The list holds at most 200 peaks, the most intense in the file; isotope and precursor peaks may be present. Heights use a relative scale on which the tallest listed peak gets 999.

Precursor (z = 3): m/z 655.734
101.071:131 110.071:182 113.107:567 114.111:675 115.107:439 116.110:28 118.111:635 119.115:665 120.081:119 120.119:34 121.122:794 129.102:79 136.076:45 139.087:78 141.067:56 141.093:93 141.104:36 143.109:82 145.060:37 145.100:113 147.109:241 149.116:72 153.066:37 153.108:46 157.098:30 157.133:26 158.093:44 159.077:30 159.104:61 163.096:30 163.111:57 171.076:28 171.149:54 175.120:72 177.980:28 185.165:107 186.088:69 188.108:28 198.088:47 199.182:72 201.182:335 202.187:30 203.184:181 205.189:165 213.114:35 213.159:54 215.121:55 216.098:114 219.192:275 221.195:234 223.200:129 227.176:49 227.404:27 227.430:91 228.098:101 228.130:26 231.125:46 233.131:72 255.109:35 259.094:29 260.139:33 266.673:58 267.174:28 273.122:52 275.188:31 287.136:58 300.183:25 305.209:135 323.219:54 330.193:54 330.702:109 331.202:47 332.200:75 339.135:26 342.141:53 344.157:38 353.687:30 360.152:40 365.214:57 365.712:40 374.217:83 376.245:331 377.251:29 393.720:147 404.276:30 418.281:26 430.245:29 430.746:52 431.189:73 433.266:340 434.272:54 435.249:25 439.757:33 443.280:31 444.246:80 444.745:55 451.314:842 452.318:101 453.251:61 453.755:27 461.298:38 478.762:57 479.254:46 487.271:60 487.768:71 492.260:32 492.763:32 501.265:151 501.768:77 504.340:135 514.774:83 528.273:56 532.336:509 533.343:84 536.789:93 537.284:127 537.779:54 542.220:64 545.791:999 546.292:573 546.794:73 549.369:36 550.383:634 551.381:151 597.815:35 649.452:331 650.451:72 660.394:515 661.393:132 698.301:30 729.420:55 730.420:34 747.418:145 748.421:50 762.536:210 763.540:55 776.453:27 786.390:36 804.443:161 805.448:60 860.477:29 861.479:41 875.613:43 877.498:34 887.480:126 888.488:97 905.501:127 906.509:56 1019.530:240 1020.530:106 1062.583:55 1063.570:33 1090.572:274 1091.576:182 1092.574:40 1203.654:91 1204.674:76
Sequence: [+304.2054]-AGVQSGTNALLVVK[+304.2054] (prob. 99%)
Formula: C73[13C]14H153N23[15N]2O25 | Monoisotopic mass: 1964.1880 Da | Share of listed intensity explained: 58% | Bond coverage: 13 of 13 | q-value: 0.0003
Peak labels:
| m/z | ion |
|---|---|
| 101.07 | Q immonium |
| 113.11 | reporter |
| 114.11 | reporter |
| 115.11 | reporter |
| 116.11 | reporter |
| 118.11 | reporter |
| 119.12 | reporter |
| 120.12 | reporter |
| 121.12 | reporter |
| 129.10 | GV-CO internal |
| 145.06 | SG internal |
| 157.10 | GV internal |
| 158.09 | NA-CO internal |
| 159.08 | GT internal |
| 185.17 | LV-CO internal |
| 186.09 | NA internal |
| 213.16 | LV internal |
| 216.10 | QS internal |
| 227.18 | LL internal |
| 305.21 | intact tag |
| 360.15 | SGTN internal |
| 376.25 | b1 |
| 377.25 | b1 iso1 |
| 433.27 | b2 |
| 434.27 | b2 iso1 |
| 451.31 | y1 |
| 452.32 | y1 iso1 |
| 504.34 | a3 |
| 532.34 | b3 |
| 533.34 | b3 iso1 |
| 550.38 | y2 |
| 551.38 | y2 iso1 |
| 649.45 | y3 |
| 650.45 | y3 iso1 |
| 660.39 | b4 |
| 661.39 | b4 iso1 |
| 729.42 | b5-H2O |
| 730.42 | b5-H2O iso1 |
| 747.42 | b5 |
| 748.42 | b5 iso1 |
| 762.54 | y4 |
| 763.54 | y4 iso1 |
| 776.45 | a6 |
| 804.44 | b6 |
| 805.45 | b6 iso1 |
| 875.61 | y5 |
| 877.50 | a7 |
| 887.48 | b7-H2O |
| 888.49 | b7-H2O iso1 |
| 905.50 | b7 |
| 906.51 | b7 iso1 |
| 1019.53 | b8 |
| 1020.53 | b8 iso1 |
| 1062.58 | a9 |
| 1090.57 | b9 |
| 1091.58 | b9 iso1 |
| 1092.57 | b9 iso2 |
| 1203.65 | b10 |

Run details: Sample organism: Capra hircus. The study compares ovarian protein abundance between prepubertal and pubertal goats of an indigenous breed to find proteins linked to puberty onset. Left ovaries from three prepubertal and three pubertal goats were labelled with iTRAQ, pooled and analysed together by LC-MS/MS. Experimental condition: strain: Anhui white goat; material: ovary; itraq mix: prepubertal and pubertal ovaries. Digested with trypsin. Mass spectrometer: Q Exactive HF.